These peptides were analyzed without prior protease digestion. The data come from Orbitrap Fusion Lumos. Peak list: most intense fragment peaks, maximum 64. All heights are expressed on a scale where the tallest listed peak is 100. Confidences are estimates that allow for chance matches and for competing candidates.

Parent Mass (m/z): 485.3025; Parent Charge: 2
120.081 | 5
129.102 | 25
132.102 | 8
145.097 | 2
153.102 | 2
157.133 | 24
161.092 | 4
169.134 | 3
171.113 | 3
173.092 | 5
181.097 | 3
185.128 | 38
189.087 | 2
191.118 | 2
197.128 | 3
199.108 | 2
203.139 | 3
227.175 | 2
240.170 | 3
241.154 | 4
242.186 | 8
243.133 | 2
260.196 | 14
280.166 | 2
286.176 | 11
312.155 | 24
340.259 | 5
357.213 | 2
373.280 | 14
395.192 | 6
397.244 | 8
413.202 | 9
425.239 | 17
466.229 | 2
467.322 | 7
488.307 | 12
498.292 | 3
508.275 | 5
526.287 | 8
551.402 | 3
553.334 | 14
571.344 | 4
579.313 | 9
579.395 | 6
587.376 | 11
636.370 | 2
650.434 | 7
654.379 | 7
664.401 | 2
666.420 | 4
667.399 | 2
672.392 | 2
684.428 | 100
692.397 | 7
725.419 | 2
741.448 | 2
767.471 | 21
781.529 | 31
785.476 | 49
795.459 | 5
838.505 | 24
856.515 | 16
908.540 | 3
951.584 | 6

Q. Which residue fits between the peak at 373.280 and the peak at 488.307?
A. Delta = 115.027; match: aspartate (D) (residue mass 115.027).

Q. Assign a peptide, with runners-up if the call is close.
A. LATPVDLKL
Assignment confidence: 0.99

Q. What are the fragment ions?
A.
- y1, 132.102
- AT-CO internal, 145.097
- a2, 157.133
- PV-CO internal, 169.134
- TP-CO internal, 171.113
- AT internal, 173.092
- TP-H2O internal, 181.097
- b2, 185.128
- PV internal, 197.128
- TP internal, 199.108
- y2-H2O, 242.186
- y2, 260.196
- b3, 286.176
- PVD internal, 312.155
- DLK internal, 357.213
- y3, 373.280
- TPVD internal, 413.202
- PVDL internal, 425.239
- y4, 488.307
- PVDLK internal, 553.334
- b6-H2O, 579.313
- y5, 587.376
- y6-H2O, 666.420
- y6-NH3, 667.399
- y6, 684.428
- b7-H2O, 692.397
- y7-H2O, 767.471
- y7, 785.476
- b8, 838.505
- y8, 856.515

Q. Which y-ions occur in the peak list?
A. y1, y2, y3, y4, y5, y6, y7 and y8.

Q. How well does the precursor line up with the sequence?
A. The mass error is -0.2 ppm, as the calculated m/z is 485.3026.

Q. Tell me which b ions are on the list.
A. b2, b3 and b8.

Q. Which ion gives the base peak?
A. m/z 684.428 corresponds to y6, i.e. the last 6 residues (PVDLKL), charge 1+.